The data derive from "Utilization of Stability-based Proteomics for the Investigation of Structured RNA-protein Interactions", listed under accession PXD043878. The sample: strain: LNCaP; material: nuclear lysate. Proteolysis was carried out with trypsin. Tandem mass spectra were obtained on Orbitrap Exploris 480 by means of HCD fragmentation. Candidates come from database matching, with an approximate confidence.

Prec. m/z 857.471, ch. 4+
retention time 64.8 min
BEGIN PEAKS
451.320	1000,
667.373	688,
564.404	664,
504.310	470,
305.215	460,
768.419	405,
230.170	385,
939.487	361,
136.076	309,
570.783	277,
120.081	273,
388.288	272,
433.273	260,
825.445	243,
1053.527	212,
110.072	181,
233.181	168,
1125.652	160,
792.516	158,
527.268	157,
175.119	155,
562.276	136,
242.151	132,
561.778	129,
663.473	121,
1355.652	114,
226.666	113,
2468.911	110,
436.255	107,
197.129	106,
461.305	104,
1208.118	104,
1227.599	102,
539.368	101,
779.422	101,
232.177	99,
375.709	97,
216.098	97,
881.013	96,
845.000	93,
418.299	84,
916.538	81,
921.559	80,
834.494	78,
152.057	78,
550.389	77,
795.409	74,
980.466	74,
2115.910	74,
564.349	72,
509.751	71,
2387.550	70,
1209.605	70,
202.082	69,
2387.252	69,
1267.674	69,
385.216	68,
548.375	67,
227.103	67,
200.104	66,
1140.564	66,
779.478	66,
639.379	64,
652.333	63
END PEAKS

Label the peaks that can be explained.
y1+ at 451.320; y2+ at 564.404; y3+ at 663.473; y4+ at 792.516; y5+ at 921.559; y7+ at 1125.652; y8++ at 779.478; y9++ at 845.000; b1+ at 433.273; b2+ at 504.310; b3+ at 667.373; b4+ at 768.419; b5+ at 825.445; b6+ at 939.487; b7+ at 1053.527; b8+ at 1140.564; b9+ at 1227.599; b10+ at 1355.652; a3+ at 639.379; int QA at 200.104; int NS at 202.082; int SQ at 216.098; int QI at 242.151; int MK(tmtpro) at 564.349; imm. F at 120.081; imm. Y at 136.076; whole tag at 305.215

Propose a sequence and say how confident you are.
(tmtpro)-QAYTGNNSSQIQAAMK(tmtpro)GFEEVIK(tmtpro), 0.99

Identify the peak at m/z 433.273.
m/z 433.273, ion b1+, the first residue (Q), charge 1+.